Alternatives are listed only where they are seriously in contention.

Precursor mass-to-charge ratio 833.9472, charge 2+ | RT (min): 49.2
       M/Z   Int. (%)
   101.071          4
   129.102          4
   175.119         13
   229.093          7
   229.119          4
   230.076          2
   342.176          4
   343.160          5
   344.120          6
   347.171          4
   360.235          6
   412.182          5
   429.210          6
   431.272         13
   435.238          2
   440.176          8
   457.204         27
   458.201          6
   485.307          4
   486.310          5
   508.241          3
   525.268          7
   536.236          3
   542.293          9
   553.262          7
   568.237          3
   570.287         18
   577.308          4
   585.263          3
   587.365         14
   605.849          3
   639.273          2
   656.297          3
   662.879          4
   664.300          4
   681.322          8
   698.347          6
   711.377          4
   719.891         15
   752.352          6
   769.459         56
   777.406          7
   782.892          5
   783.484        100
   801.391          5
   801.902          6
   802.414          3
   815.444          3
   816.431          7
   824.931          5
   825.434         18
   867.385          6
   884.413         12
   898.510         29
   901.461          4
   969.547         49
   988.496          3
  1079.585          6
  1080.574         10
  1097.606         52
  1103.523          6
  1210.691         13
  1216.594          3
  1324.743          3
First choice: IDNNLQADPVGVAGKR
Chance of being right: 0.99
PTMs: none; Theoretical neutral mass: 1665.8798 Da; Matched intensity: 74%; Bonds covered: 12 of 15; Organism: Bacteroides intestinalis; Observed mass: 1665.880 Da
What each peak is: 101.07 (imm Q) | 175.12 (y1) | 229.09 (NN internal) | 229.12 (b2) | 230.08 (DN internal) | 342.18 (NNL internal) | 343.16 (b3) | 344.12 (DNN internal) | 360.24 (y3) | 412.18 (QADP internal) | 429.21 (a4) | 431.27 (y4) | 440.18 (b4-17) | 457.20 (b4) | 542.29 (a5) | 553.26 (b5-17) | 570.29 (b5) | 587.37 (y6) | 605.85 (y12^2) | 681.32 (b6-17) | 698.35 (b6) | 711.38 (y14-17^2) | 719.89 (y14^2) | 752.35 (b7-17) | 777.41 (y15^2) | 783.48 (y8) | 825.43 (prec-17^2) | 867.39 (b8-17) | 884.41 (b8) | 898.51 (y9) | 969.55 (y10) | 1080.57 (y11-17) | 1097.61 (y11) | 1210.69 (y12) | 1324.74 (y13)

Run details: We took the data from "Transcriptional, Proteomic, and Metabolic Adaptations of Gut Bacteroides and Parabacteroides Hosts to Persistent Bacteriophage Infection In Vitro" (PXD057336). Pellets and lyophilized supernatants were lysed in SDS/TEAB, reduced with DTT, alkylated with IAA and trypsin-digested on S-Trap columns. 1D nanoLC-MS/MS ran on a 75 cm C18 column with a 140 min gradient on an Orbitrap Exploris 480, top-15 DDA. The protease here was trypsin. Instrument used: Orbitrap Exploris 480. Fragmentation used: HCD.